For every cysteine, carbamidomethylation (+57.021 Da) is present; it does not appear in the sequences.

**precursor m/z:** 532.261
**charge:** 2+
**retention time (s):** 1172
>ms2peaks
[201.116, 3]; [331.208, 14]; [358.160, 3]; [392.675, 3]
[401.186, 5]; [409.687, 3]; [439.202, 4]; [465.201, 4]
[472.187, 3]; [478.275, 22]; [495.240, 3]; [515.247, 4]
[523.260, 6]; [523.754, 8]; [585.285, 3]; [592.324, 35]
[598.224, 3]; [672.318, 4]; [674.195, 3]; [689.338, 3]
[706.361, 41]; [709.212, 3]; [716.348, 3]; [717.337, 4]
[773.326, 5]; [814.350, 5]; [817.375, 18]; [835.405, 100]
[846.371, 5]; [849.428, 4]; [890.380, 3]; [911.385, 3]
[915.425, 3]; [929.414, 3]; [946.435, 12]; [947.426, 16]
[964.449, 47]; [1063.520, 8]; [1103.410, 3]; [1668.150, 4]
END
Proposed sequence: VEENNFGVR, 0.99
Modified residues: none
Formula: C45H70N14O16
Theoretical neutral mass: 1062.5094 Da
Protein match: Protein translocase subunit SecA (secA, A0A1M5JL05)
Protein's organism: Flavobacterium johnsoniae
Neutral mass: 1062.507 Da
What each peak is: 331.208: y3; 478.275: y4; 592.324: y5; 706.361: y6; 835.405: y7; 964.449: y8; 358.160: b3; 689.338: y6-NH3; 409.687: y7-NH3^2; 946.435: y8-H2O; 947.426: y8-NH3; 523.260: prec-H2O^2; 523.754: prec-NH3^2; 1063.520: prec

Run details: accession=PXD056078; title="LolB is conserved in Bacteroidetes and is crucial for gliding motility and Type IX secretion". Organism of origin: Flavobacterium johnsoniae. Enzyme: trypsin. Instrument for these spectra: timsTOF Pro.